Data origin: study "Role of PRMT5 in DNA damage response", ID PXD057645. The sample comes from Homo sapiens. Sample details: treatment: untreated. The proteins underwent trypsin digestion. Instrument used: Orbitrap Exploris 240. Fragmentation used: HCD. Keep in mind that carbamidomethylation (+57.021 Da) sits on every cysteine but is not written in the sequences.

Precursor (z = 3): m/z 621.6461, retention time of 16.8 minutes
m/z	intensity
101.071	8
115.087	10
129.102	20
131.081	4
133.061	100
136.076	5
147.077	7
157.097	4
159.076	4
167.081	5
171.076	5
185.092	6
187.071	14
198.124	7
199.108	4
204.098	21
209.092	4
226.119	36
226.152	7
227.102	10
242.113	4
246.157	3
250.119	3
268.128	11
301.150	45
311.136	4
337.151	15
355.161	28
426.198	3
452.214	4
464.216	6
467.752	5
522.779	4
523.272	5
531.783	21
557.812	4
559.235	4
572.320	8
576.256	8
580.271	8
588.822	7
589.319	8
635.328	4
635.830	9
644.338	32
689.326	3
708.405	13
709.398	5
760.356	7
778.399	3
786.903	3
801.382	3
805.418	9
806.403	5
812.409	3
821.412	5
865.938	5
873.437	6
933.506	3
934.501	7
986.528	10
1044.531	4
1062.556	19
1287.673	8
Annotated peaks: y1 +N = 133.061; y2 +A = 204.098; y6 = 576.256; y8 +PQ = 801.382; b2 +KP = 226.152; b6 = 708.405; b8 +PE = 934.501; b8^2 = 467.752; b9 +Q = 1062.556; b9^2 = 531.783; b11 +PQ = 1287.673; b11^2 = 644.338; b14^2 +PST = 786.903; b16^2 +SA = 865.938; y2-NH3 = 187.071; y6-NH3 = 559.235; b9-H2O^2 = 522.779; b9-NH3^2 = 523.272; b11-H2O^2 = 635.328; b11-NH3^2 = 635.830; b14-NH3^2 = 778.399; b15-H2O^2 = 821.412; int. SA-CO = 131.081; int. PS-CO = 157.097; int. SA = 159.076; int. PS-H2O = 167.081; int. PS = 185.092; int. PQ-CO = 198.124; int. EP-CO = 199.108; int. EP-H2O = 209.092; int. PQ = 226.119; int. EP = 227.102; int. EPQ-H2O = 337.151; int. EPQ = 355.161; int. EPQP = 452.214; int. PQPEQ = 580.271; immonium Q = 101.071
Candidate: KPKEPQPEQPQPSTSAN (confidence 99%)
Modified residues: none | Formula: C79H127N23O29 | Precursor error: -0.3 ppm | Share of listed intensity explained: 68% | Bond coverage: 8 of 16 | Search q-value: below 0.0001